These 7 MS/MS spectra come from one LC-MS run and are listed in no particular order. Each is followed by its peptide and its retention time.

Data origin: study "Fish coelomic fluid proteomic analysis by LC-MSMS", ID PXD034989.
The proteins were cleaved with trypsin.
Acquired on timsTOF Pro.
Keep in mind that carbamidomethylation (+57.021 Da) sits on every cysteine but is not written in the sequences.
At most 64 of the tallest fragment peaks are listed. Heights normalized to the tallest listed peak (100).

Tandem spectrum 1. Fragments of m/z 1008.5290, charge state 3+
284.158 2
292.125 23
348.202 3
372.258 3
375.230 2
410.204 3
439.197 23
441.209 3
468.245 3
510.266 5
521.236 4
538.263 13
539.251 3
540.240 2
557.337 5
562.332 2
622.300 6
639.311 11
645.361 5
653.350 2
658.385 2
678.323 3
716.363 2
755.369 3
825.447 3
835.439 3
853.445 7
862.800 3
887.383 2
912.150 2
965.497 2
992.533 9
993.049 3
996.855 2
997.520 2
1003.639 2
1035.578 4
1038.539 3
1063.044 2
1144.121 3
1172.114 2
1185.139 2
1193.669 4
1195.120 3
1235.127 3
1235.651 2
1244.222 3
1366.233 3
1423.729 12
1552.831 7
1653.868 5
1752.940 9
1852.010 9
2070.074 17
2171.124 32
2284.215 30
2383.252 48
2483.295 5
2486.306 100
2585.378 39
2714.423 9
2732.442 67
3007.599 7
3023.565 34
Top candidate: YQFVTTLTSMVVTKPQEGEVEVANKPK, probability 0.99
Peak labels: 292.125 b2 | 372.258 y3 | 439.197 b3 | 510.266 a4 | 521.236 b4-NH3 | 538.263 b4 | 557.337 y5 | 639.311 b5 | 825.447 a7 | 835.439 b7-H2O | 853.445 b7 | 1552.831 y14 | 1653.868 y15 | 1752.940 y16 | 1852.010 y17 | 2070.074 y19 | 2171.124 y20 | 2284.215 y21 | 2486.306 y23 | 2585.378 y24 | 2714.423 y25-H2O | 2732.442 y25 | 3023.565 precursor
Eluted at 72.6 min

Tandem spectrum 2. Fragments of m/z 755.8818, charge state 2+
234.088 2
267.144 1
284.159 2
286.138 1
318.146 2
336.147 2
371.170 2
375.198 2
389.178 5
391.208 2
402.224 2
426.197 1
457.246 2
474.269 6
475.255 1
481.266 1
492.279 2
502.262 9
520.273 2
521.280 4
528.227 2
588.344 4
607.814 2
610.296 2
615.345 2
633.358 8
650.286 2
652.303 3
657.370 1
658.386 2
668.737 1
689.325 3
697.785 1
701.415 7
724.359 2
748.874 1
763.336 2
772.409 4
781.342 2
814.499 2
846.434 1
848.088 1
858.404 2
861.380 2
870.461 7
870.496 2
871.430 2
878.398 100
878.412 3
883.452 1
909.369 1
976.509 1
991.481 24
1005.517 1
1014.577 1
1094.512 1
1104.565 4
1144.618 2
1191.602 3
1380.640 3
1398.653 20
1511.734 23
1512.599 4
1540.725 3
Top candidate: AFTSLIPEDNTFR, probability 0.99
Peak labels: 389.178 b4-H2O | 492.279 a5 | 502.262 b5-H2O | 520.273 b5 | 615.345 b6-H2O | 633.358 b6 | 652.303 y5 | 763.336 y6-H2O | 781.342 y6 | 878.398 y7 | 991.481 y8 | 1104.565 y9 | 1191.602 y10
Eluted at 70.7 min

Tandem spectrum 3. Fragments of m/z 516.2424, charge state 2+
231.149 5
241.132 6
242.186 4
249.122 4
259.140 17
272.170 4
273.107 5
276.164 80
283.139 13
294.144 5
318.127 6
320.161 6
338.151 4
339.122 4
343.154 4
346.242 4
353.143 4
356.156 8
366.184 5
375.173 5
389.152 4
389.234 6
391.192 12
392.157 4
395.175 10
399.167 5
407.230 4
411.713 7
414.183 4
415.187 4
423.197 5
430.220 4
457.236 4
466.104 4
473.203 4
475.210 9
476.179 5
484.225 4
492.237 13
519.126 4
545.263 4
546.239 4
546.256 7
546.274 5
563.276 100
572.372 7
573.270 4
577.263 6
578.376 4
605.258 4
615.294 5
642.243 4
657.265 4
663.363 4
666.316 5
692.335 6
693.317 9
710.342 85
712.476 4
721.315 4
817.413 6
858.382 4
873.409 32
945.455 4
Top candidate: SAYFATDTR, probability 0.99
Peak labels: 259.140 y2-NH3 | 276.164 y2 | 294.144 a3 | 318.127 internal-TDT | 320.161 internal-FAT | 391.192 y3 | 475.210 y4-NH3 | 492.237 y4 | 545.263 y5-H2O | 563.276 y5 | 692.335 y6-H2O | 693.317 y6-NH3 | 710.342 y6 | 873.409 y7
Eluted at 21.7 min

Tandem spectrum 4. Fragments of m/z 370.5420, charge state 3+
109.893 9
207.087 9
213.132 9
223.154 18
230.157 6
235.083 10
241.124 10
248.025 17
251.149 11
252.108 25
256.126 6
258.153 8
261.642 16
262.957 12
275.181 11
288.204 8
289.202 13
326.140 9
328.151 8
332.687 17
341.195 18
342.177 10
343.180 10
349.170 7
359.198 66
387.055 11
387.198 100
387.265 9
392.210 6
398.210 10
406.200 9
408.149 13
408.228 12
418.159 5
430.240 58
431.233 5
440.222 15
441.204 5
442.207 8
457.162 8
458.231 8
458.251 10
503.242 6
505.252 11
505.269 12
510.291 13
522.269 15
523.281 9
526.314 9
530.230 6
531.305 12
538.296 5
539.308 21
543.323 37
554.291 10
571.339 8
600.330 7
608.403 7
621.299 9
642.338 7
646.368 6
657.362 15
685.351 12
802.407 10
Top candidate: RTEALNHIR, probability 0.98
Peak labels: 213.132 y3++ | 230.157 a2 | 241.124 b2-NH3 | 258.153 b2 | 261.642 y4-NH3++ | 288.204 y2 | 343.180 b6++ | 359.198 a3 | 387.198 b3 | 408.228 y3-NH3 | 430.240 a4 | 440.222 b4-H2O | 441.204 b4-NH3 | 458.231 b4 | 522.269 y4-NH3 | 539.308 y4 | 554.291 b5-NH3 | 657.362 a6 | 685.351 b6
Eluted at 0.6 min

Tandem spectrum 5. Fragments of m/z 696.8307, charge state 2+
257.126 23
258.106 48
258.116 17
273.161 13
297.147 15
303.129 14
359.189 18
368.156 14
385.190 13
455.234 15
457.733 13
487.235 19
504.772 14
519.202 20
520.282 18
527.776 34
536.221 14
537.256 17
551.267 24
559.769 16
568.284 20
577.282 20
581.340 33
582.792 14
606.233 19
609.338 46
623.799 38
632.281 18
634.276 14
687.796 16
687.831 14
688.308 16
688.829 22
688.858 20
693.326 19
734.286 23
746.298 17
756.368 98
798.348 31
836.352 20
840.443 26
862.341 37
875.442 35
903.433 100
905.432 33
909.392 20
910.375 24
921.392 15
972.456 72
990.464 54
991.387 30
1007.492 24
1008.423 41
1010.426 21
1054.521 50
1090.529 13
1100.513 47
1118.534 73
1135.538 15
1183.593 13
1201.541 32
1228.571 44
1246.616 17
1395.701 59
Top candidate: ASLISHM(+15.99)FSQQQ, probability 0.99
Peak labels: 257.126 y2-H2O | 258.106 y2-NH3 | 519.202 internal-SHM(+15.99)F | 559.769 b10++ | 581.340 a6 | 609.338 b6 | 623.799 b11++ | 687.831 precursor-H2O++ | 756.368 b7 | 875.442 a8 | 903.433 b8 | 921.392 y7 | 972.456 b9-H2O | 990.464 b9 | 991.387 y8-NH3 | 1008.423 y8 | 1100.513 b10-H2O | 1118.534 b10 | 1228.571 b11-H2O
Eluted at 33.6 min

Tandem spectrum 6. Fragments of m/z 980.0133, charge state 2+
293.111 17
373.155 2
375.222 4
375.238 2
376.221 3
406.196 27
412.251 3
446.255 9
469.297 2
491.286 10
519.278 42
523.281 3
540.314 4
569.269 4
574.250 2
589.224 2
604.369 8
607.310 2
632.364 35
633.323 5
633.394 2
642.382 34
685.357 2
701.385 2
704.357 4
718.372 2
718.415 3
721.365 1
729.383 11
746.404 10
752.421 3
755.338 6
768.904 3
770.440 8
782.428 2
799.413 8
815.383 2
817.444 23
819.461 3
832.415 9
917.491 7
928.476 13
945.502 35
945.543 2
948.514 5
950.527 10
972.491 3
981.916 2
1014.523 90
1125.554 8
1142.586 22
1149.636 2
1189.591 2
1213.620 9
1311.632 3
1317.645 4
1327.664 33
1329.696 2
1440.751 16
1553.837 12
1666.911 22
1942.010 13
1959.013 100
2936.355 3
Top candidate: YELLINAQPM(+15.99)QPVADLK, probability 0.99
Peak labels: 293.111 b2 | 373.155 internal-QPM(+15.99) | 375.222 y3 | 406.196 b3 | 412.251 internal-LINA | 446.255 y4 | 469.297 internal-ELLI | 491.286 a4 | 519.278 b4 | 604.369 a5 | 607.310 y11++ | 632.364 b5 | 642.382 y6 | 718.415 a6 | 729.383 b6-NH3 | 746.404 b6 | 752.421 y7-H2O | 768.904 y14-NH3++ | 770.440 y7 | 817.444 b7 | 928.476 b8-NH3 | 945.502 b8 | 950.527 y9-CH4SO | 1014.523 y9 | 1125.554 y10-NH3 | 1142.586 y10 | 1189.591 b10 | 1213.620 y11 | 1317.645 b11 | 1327.664 y12 | 1440.751 y13 | 1553.837 y14 | 1666.911 y15 | 1959.013 precursor
Eluted at 71.0 min

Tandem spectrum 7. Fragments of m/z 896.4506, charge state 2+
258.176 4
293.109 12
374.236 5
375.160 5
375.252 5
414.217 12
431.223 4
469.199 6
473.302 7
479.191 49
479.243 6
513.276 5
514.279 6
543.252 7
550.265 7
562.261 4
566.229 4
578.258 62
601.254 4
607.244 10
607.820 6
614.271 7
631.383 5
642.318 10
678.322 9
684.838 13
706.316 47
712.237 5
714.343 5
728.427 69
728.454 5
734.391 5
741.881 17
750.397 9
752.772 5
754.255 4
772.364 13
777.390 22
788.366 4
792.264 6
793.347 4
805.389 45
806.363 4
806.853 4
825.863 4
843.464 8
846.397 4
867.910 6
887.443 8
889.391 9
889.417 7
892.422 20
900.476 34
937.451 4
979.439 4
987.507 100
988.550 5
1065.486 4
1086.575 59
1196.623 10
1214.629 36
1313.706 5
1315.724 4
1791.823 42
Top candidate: YEWVQVSGDPSAVINK, probability 0.99
Peak labels: 293.109 b2 | 374.236 y3 | 473.302 y4 | 479.191 b3 | 543.252 internal-EWVQ | 550.265 a4 | 578.258 b4 | 607.820 y12++ | 631.383 y6 | 678.322 a5 | 706.316 b5 | 728.427 y7 | 741.881 y14-NH3++ | 750.397 y14++ | 777.390 a6 | 788.366 b6-NH3 | 805.389 b6 | 843.464 y8 | 887.443 precursor-H2O++ | 892.422 b7 | 900.476 y9 | 987.507 y10 | 1086.575 y11 | 1196.623 y12-H2O | 1214.629 y12 | 1313.706 y13
Eluted at 67.0 min